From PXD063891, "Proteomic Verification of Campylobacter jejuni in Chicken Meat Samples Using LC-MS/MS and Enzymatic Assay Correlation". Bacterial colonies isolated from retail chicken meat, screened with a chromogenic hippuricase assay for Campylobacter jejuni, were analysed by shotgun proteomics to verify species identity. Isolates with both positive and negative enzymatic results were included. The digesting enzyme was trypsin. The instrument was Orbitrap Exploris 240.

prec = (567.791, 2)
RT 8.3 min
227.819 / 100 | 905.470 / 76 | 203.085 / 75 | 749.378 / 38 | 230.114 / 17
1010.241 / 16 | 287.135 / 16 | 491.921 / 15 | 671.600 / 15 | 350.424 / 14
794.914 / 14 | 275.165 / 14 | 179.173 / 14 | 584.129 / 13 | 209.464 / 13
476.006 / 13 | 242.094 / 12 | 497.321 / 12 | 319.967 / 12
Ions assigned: y7 at 749.38 | y9 +GV at 905.47 | b2 +TQ at 230.11 | b3 +G at 287.14
Best match: TQGVSLTGSER (prob. 90%)
Modifications: none
Molecular formula: C45H79N15O19
Intensity explained: 30%
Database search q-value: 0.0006
Residues the ladder does not order: T1-Q2, S5-R11